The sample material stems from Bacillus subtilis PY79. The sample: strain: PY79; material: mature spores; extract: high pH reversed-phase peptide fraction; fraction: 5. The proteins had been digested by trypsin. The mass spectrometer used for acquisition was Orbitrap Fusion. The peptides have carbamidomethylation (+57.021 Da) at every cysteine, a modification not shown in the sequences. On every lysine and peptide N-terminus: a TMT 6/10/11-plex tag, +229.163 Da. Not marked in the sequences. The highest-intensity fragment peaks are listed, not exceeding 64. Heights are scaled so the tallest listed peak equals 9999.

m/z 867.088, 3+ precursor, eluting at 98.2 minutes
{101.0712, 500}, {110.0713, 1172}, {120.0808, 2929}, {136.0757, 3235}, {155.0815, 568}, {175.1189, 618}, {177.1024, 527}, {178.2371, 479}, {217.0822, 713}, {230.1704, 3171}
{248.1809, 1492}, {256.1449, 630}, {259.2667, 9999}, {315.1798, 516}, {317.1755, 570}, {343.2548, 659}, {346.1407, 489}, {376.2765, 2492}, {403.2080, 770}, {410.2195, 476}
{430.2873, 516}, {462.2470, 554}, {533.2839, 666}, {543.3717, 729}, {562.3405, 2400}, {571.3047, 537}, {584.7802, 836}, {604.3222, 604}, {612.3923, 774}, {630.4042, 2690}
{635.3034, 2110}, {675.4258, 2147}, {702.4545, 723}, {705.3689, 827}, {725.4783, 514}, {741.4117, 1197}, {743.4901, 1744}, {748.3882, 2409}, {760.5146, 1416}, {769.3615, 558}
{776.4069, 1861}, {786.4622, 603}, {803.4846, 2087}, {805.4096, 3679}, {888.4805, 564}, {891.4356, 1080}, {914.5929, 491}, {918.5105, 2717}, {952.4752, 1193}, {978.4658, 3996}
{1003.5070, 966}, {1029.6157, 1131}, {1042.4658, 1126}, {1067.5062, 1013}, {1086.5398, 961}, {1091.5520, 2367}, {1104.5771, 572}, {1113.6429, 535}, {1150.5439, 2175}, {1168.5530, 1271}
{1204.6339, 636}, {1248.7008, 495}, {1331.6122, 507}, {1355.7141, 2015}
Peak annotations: Imm-F at 120.0808; Imm-Y at 136.0757; y1 at 175.1189; cleaved tag at 230.1704; y3-CH4SO at 315.1798; y4-CH4SO at 462.2470; y5-CH4SO at 533.2839; b4-CH4SO at 571.3047; y6-CH4SO at 604.3222; b4 at 635.3034; y7-CH4SO at 705.3689; b6-CH4SO at 741.4117; b5 at 748.3882; y7 at 769.3615; y8-CH4SO at 776.4069; b6 at 805.4096; b7-CH4SO at 888.4805; y9-CH4SO at 891.4356; b7 at 952.4752; y10-CH4SO at 978.4658; b8-CH4SO at 1003.5070; y10 at 1042.4658; b8 at 1067.5062; y11-CH4SO at 1091.5520; b9-H2O at 1150.5439; b9 at 1168.5530; y12-CH4SO at 1204.6339; b10 at 1331.6122
Peptide candidates:
1. M[Oxidation]SGNLGFDTYLISDATAAFGM[Oxidation]R | 90%
Modified residues: oxidation on M1 and oxidation on M21; Molecular formula: C110[13C]4H176N27[15N]O37S2; Cleavages seen: 10 of 21; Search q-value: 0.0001; From protein: Uncharacterized isochorismatase family protein YrdC (yrdC, O07081); Organism: Bacillus subtilis; Neutral mass: 2598.242 Da; Order not shown by the fragments: M1-N4, S13-A15, T16-M21